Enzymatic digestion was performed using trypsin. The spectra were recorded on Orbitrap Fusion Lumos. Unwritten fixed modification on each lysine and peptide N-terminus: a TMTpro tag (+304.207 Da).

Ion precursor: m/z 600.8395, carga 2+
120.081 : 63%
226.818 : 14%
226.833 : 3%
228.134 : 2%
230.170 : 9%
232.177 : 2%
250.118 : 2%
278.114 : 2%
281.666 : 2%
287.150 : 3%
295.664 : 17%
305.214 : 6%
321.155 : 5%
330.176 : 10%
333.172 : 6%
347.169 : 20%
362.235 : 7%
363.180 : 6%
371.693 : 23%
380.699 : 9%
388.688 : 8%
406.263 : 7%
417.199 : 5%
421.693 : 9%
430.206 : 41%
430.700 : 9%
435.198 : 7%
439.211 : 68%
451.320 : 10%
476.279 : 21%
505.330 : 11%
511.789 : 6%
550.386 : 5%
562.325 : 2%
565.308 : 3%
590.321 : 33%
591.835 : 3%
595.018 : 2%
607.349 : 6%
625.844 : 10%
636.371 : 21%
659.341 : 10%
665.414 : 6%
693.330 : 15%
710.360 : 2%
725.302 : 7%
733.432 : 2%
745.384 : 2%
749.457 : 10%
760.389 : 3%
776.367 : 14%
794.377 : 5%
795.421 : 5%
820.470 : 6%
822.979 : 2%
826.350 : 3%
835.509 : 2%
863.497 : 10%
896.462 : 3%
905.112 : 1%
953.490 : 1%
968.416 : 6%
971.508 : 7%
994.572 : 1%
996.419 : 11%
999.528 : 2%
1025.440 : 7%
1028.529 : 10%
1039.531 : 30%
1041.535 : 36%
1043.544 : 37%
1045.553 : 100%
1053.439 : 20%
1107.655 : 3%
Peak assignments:
y4	565.308
y6 +VM	795.421
b1 +T	406.263
b2 +V	505.330
b3 +M	636.371
b4 +L	749.457
b5 +N	863.497
y2-17	321.155
y3-17	435.198
a5	835.509
prec-18^2	591.835
tag ion	305.214
Candidate peptides:
1. TVMLNYR [very likely, 90%]
Molecular formula: C47[13C]7H90N12[15N]2O14S
Theoretical neutral mass: 1199.6657 Da
Precursor error: -1.1 ppm
Bond coverage: 5 of 6
Stretches of unproven order: Y6-R7